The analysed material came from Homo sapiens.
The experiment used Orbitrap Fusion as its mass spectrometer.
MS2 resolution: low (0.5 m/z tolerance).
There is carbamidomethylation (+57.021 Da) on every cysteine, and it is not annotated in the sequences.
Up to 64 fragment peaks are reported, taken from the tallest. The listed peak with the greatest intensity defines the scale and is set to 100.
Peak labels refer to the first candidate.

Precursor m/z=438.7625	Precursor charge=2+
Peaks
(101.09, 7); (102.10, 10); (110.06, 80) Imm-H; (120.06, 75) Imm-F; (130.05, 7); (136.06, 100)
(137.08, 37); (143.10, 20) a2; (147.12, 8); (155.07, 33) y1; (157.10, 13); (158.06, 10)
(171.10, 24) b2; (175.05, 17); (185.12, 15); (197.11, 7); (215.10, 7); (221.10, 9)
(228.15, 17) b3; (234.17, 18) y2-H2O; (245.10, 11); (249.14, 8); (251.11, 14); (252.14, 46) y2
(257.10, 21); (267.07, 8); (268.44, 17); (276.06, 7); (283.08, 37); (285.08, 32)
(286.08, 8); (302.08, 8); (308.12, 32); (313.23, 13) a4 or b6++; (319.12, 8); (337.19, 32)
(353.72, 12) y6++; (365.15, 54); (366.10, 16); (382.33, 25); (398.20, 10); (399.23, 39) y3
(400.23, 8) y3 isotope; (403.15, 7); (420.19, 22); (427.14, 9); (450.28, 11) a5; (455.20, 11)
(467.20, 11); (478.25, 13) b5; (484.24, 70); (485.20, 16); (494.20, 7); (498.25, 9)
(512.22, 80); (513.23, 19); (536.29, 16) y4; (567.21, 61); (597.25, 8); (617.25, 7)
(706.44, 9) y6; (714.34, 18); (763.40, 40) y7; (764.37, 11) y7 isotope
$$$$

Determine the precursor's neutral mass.
It is 875.510 Da, since (m/z − 1.00728) × 2 gives that value.

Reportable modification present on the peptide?
Modified: yes (a heavy SILAC label on K8).

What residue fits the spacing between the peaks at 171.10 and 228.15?
Between the peaks lies a gap of 57.05, matching glycine (G), for which the residue mass is 57.02.

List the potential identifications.
LGGLHFPK(+8) [99%]

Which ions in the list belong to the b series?
b2, b3 and b5.

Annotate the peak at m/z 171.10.
The ion observed at m/z 171.10 is b2. It represents the first 2 residues (LG), charge 1+.

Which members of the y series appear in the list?
y1, y2, y3, y4, y6 and y7.